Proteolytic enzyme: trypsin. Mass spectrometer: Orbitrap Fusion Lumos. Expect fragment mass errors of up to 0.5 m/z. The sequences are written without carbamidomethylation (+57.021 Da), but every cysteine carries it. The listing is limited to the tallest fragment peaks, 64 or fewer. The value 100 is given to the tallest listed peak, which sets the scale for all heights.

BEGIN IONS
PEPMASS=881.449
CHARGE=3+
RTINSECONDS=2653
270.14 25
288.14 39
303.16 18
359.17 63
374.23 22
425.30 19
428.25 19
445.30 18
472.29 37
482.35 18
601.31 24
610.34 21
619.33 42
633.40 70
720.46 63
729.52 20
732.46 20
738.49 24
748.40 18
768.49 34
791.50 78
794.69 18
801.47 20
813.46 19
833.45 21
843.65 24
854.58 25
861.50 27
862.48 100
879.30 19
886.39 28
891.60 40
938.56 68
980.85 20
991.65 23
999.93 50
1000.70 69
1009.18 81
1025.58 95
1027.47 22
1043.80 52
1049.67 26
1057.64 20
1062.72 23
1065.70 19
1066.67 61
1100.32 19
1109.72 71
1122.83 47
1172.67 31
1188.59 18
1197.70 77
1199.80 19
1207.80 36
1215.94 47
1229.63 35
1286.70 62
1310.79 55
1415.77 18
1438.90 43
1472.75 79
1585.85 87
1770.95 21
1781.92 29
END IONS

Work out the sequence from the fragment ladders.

From precursor m/z 881.449 and charge 3+, the neutral mass comes to 2641.325 Da.

y ladder from the C-terminus, baseline water + proton = 19.018:
y ion 633.40: +614.38 = residues left unassigned
y ion 720.46: +87.06 = S
y ion 791.50: +71.04 = A
y ion 862.48: +70.98 = A
y ion 1025.58: +163.10 = Y
y ion 1172.67: +147.09 = F
y ion 1229.63: +56.96 = G
y ion 1286.70: +57.07 = G
y ion 1415.77: +129.07 = E
y ion 1472.75: +56.98 = G
y ion 1585.85: +113.10 = L/I
y ion 1781.92: +196.07 = a gap that fits P + V (order open)
From the last y ion to the intact peptide (MH+): 860.41 = residues left unassigned

b ladder from the N-terminus, baseline proton = 1.007:
b ion 288.14: +287.13 = a gap that fits M + R, or T + W (order open)
b ion 359.17: +71.03 = A
b ion 472.29: +113.12 = L/I
b ion 619.33: +147.04 = F
b ion 732.46: +113.13 = L/I
b ion 861.50: +129.04 = E
b ion 1057.64: +196.14 = a gap that fits P + V (order open)

From these steps alone: (287.13 Da)ALFLE(196.14 Da)LGEGGFYAAS(614.38 Da). I and L are not distinguished.

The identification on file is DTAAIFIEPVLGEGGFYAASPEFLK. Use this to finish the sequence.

Gap 287.13 -> DTA (287.112)
Gap 196.14 -> PV (196.121)
Gap 614.38 -> PEFLK (614.343)
Calculated mass 2641.332 Da; observed 2641.325 Da.

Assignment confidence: confident, 99%
What each peak is: b3-H2O (270.14); b3 (288.14); b4 (359.17); b5 (472.29); b6-H2O (601.31); b6 (619.33); y5 (633.40); y6 (720.46); b7 (732.46); y7 (791.50); a8 (833.45); b8 (861.50); y8 (862.48); y17 2+ (891.60); y9 (1025.58); b10 (1057.64); b22-H2O 2+ (1109.72); y10 (1172.67); y11 (1229.63); y12 (1286.70); y13 (1415.77); y14 (1472.75); y15 (1585.85); y17 (1781.92)